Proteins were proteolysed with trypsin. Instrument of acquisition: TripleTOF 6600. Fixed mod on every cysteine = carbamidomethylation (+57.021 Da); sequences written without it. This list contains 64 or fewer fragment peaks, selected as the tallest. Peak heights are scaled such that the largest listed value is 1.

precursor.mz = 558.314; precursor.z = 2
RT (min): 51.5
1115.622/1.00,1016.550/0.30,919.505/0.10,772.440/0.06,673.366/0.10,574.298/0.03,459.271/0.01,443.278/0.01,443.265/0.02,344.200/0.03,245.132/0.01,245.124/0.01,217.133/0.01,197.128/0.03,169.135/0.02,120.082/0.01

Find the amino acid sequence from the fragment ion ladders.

Precursor: m/z 558.314; charge: 2+; neutral mass: 1114.613 Da.

y ladder from the C-terminus, baseline water + proton = 19.018:
y? 459.271: +440.253 = a stretch of undetermined residues
y? 574.298: +115.027 = D
y? 673.366: +99.068 = V
y? 772.440: +99.074 = V
y? 919.505: +147.065 = F
y? 1016.550: +97.045 = P
Step from the last y ion to MH+: 99.07 = V

b ions in order from the N-terminus, measured from a proton (1.007):
b2 197.128: +196.121 = maybe P + V; order not shown
b3 344.200: +147.072 = F
b4 443.265: +99.065 = V

Partial sequence: VPFVVD<440.253>.

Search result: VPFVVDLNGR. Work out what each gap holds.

440.253 Da is LNGR, whose residues add up to 440.250.
Its calculated mass is 1114.613 Da, and the precursor gives 1114.613.

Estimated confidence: 99%
Peaks accounted for: {"1115.622": "precursor", "1016.550": "y9", "673.366": "y6", "919.505": "y8", "772.440": "y7", "344.200": "b3", "574.298": "y5", "197.128": "b2", "169.135": "a2", "443.265": "b4", "245.132": "PF internal", "459.271": "y4", "217.133": "PF-CO internal", "120.082": "immonium F"}